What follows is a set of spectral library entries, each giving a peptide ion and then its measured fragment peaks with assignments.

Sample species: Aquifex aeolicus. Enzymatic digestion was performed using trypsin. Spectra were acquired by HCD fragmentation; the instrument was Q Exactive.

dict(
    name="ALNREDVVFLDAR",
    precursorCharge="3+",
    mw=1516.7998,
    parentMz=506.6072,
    m_z=[621.335, 699.342, 798.410, 246.156, 474.266, 361.183, 897.477, 720.404, 419.995, 385.711, 667.347, 420.992, 157.133, 233.165, 869.482, 175.119, 559.287, 515.219, 418.994, 1044.547, 219.150, 159.113, 185.128, 177.102, 1088.539, 167.055, 158.092, 402.983, 418.036, 301.058, 350.176, 311.172, 809.403, 261.159, 685.330, 185.165, 344.156, 229.130, 770.419, 376.186],
    y=[999, 971, 862, 839, 364, 293, 287, 259, 191, 188, 169, 143, 141, 128, 118, 117, 95, 85, 79, 71, 65, 61, 55, 54, 52, 52, 48, 47, 47, 44, 44, 43, 43, 42, 41, 41, 39, 39, 37, 35],
    ion=["y5", "b6", "b7", "y2", "y4", "y3", "b8", "y6", "", "", "y11 2+", "", "a2", "internal FL-CO", "a8", "y1", "", "internal NRED", "", "b9", "", "", "b2", "", "", "", "y1-NH3", "", "", "", "b6 2+", "y5 2+", "", "internal FL", "", "", "y3-NH3", "y2-NH3", "a7", "internal FLD"]
)
Conf.: 99%

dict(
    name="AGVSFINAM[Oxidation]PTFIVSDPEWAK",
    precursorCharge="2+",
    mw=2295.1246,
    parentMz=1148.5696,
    m_z=[1389.705, 630.324, 1721.819, 832.382, 760.394, 1536.739, 931.449, 444.223, 1405.700, 462.235, 1657.824, 1607.777, 1044.534, 907.430, 646.319, 1472.742, 434.240, 345.155, 743.372, 404.230, 575.316, 745.348, 672.336, 890.416, 547.323, 1543.787, 1834.904, 416.230, 228.134, 297.156, 458.240, 533.267, 330.181, 1057.494, 315.166, 476.246, 363.164, 644.329, 1191.603, 558.326],
    y=[999, 975, 291, 237, 232, 208, 200, 182, 179, 169, 160, 155, 149, 145, 135, 123, 118, 115, 114, 112, 107, 105, 100, 100, 98, 92, 83, 80, 76, 74, 73, 73, 68, 67, 67, 65, 65, 64, 63, 62],
    ion=["y12", "y5", "y15", "y7", "b8", "y13", "y8", "b5-H2O", "", "b5", "y15-CH4SO", "y14", "y9", "b9", "", "y13-CH4SO", "a5", "", "b8-NH3", "y3", "b6", "y6", "b7-NH3", "", "a6", "y14-CH4SO", "y16", "", "b3", "b4-H2O", "", "y4", "", "", "b4", "", "", "", "y10", "internal PTFIV"]
)
Conf.: 99%

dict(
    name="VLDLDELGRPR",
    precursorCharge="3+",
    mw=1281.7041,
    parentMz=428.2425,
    m_z=[535.783, 592.325, 478.269, 185.165, 359.028, 364.214, 201.123, 213.160, 229.118, 421.727, 468.267, 825.423, 272.172, 299.693, 581.352, 842.447, 710.397, 527.272, 485.294, 344.145, 175.119, 355.209, 245.077, 341.017, 526.779, 473.187, 358.161, 598.380, 799.390, 208.952, 167.055, 328.185, 914.458, 896.449, 727.422, 255.145, 183.112, 243.150, 782.414],
    y=[999, 506, 375, 328, 214, 199, 129, 81, 69, 66, 66, 65, 58, 54, 35, 32, 31, 30, 25, 25, 24, 23, 22, 20, 20, 18, 18, 18, 18, 17, 16, 16, 14, 13, 13, 12, 12, 10, 10],
    ion=["y9 2+", "y10 2+", "y8 2+", "a2", "", "y6 2+", "internal LD-CO", "b2", "internal LD", "y7 2+", "y4-NH3", "y7-NH3", "y2", "y5 2+", "y5-NH3", "y7", "y6-NH3", "y9-NH3 2+", "y4", "internal DLD", "y1", "y6-H2O 2+", "internal DE", "", "y9-H2O 2+", "internal DLDE", "internal LDE", "y5", "", "", "", "b3", "", "", "y6", "y2-NH3", "", "y4 2+", ""]
)
Conf.: 99%

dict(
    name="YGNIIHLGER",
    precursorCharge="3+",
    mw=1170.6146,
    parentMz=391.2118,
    m_z=[611.326, 724.410, 306.167, 474.267, 172.072, 285.156, 361.183, 440.261, 167.034, 504.782, 175.119, 362.708, 200.139, 257.160, 357.250, 251.150, 221.092, 199.181, 837.494, 734.396, 228.134, 240.134, 276.133, 684.428, 496.269, 193.097, 165.102, 554.242, 335.135, 481.756, 681.440, 555.361, 225.061, 155.045, 535.299, 213.087, 353.217, 594.303, 185.165, 367.701],
    y=[999, 547, 461, 448, 427, 362, 332, 330, 280, 260, 222, 199, 188, 145, 140, 125, 121, 118, 106, 106, 96, 88, 85, 83, 83, 82, 81, 71, 70, 70, 67, 66, 65, 63, 62, 62, 61, 61, 60, 58],
    ion=["y5", "y6", "y5 2+", "y4", "internal GN", "internal GNI", "y3", "", "", "y9 2+", "y1", "y6 2+", "internal NI-CO", "", "", "internal IH", "b2", "", "y7", "", "internal NI", "", "", "", "y9-NH3 2+", "a2", "", "", "b3", "", "", "", "", "", "", "", "", "y5-NH3", "", ""]
)
Conf.: 99%

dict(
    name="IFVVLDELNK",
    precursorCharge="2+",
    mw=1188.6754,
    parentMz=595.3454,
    m_z=[261.159, 233.165, 929.531, 357.068, 830.462, 731.395, 355.069, 618.310, 285.010, 360.228, 1076.600, 287.008, 299.061, 358.161, 171.149, 239.095, 201.123, 503.283, 374.243, 286.009, 457.232, 714.383, 219.150, 185.165, 245.077, 229.118, 301.060, 258.145, 507.268, 199.144, 601.295, 167.055, 420.993, 360.102, 556.297, 959.492, 247.144, 241.091, 375.078, 244.130],
    y=[999, 990, 756, 730, 667, 512, 442, 235, 229, 209, 186, 168, 147, 137, 129, 128, 123, 121, 107, 98, 94, 94, 94, 92, 90, 90, 85, 78, 77, 76, 74, 71, 70, 65, 65, 64, 63, 61, 61, 59],
    ion=["b2", "a2", "b8", "", "y7", "y6", "", "y5", "", "b3", "y9", "", "", "internal LDE", "internal VV-CO", "", "internal LD-CO", "y4", "y3", "", "internal VLDE", "", "internal FV-CO", "", "internal DE", "internal LD", "", "", "", "internal VV", "", "", "", "", "", "", "internal FV", "", "", "y2-NH3"]
)
Conf.: 99%